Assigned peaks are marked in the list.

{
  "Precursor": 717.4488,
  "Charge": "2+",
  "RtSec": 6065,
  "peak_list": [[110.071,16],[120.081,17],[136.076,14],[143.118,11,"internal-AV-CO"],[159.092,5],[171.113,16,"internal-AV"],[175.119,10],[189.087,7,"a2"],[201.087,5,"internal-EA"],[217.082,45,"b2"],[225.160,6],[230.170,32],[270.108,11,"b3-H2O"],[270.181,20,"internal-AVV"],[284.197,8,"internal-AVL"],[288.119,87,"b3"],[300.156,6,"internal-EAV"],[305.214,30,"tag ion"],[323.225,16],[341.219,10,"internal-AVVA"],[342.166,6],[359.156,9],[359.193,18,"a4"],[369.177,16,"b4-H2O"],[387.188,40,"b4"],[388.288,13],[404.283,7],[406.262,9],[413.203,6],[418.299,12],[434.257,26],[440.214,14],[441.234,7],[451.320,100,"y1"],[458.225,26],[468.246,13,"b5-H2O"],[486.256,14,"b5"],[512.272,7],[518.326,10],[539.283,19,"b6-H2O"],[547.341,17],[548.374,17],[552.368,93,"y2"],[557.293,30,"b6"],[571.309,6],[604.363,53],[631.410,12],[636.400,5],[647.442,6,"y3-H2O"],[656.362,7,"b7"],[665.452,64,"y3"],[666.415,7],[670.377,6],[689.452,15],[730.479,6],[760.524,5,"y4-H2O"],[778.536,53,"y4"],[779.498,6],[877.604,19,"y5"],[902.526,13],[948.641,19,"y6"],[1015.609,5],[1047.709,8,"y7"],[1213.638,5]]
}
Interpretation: SEAVVAVLLTK[TMTpro] 99%
Elemental formula: C59[13C]7H117N13[15N]2O19
Share of listed intensity explained: 64%
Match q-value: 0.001
Protein: Fatty acid synthase (Fasn, P19096)
Precursor neutral mass: 1432.883 Da

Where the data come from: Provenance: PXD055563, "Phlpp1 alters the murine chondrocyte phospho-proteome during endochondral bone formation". Source species: Mus musculus. Recorded for this sample: material: chondrocytes; extract: total protein (unenriched); fraction: 07. Cleaved with trypsin. Recorded on Orbitrap Fusion Lumos.